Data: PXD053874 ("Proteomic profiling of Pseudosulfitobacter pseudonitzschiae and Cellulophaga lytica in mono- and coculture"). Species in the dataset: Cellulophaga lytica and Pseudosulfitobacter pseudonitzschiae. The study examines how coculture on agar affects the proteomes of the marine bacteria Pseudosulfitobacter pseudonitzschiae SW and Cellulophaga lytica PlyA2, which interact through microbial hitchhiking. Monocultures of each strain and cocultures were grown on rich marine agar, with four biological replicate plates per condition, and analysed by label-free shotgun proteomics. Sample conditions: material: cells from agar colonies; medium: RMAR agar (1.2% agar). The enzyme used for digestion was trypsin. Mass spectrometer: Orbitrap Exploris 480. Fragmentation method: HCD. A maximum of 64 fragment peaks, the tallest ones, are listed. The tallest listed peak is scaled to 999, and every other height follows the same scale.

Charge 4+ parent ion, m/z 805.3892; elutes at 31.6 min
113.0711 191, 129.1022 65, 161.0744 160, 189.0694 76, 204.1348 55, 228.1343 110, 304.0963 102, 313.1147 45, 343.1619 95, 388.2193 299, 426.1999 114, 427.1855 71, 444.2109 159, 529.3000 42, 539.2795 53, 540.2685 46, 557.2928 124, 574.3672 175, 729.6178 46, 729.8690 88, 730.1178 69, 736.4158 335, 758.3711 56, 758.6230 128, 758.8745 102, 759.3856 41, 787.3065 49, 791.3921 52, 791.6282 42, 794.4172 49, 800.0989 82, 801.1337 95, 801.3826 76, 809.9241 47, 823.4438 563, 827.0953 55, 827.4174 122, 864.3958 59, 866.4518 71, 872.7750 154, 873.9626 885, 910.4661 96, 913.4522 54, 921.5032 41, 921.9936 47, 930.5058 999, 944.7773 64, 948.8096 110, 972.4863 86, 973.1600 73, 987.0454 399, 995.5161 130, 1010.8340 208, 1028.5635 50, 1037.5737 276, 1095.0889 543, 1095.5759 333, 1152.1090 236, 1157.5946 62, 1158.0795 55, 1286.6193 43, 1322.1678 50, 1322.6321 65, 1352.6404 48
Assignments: 388.2193: y4; 1010.8340: y27+++; 161.0744: a2; 872.7750: y23+++; 758.6230: y27++++ isotope; 948.8096: y25+++; 758.8745: y27++++ 2nd isotope; 304.0963: b3; 910.4661: y24+++; 801.1337: precursor-NH3++++; 729.8690: y26++++ isotope; 972.4863: y26+++; 801.3826: precursor-NH3++++ isotope; 189.0694: b2; 730.1178: y26++++ 2nd isotope; 129.1022: y1-H2O; 758.3711: y27++++; 204.1348: y2; 729.6178: y26++++
Best match: GMDADLHANFRDDDIRLNQFSASLQPSGK
Confidence: strong
Mods: none
Chemical formula: C136H212N42O47S
Precursor error: +2.1 ppm
Intensity explained: 22%
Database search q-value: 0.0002
Source protein: RagB/SusD domain-containing protein (Celly_0666, F0RB99)
Position in protein: 331-359
Taxon: Cellulophaga lytica
Order taken from the database: G1-M2, H7-Q25, P26-S27, G28-K29